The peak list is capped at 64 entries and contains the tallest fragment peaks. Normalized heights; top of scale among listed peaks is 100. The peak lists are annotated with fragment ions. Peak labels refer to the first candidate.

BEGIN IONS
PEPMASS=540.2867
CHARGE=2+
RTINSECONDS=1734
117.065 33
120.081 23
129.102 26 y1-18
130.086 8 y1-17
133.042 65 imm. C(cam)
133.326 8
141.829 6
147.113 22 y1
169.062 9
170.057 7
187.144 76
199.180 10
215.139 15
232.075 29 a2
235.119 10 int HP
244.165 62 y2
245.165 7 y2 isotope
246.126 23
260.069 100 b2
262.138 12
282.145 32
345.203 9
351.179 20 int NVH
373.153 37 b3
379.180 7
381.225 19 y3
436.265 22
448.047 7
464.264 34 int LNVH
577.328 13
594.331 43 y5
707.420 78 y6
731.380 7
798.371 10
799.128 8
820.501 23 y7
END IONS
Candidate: [Acetyl]-GC[Carbamidomethyl]ILNVHPK [0.99]
Molecular formula: C47H78N14O13S
Mass error: -0.5 ppm
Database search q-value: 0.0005
Stretches of unproven order: G1-C2, N5-V6

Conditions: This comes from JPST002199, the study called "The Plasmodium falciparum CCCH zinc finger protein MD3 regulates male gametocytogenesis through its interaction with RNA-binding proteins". Sample details: organism: Plasmodium falciparum. Enzymatic digestion was performed using trypsin. The spectra were recorded with HCD fragmentation.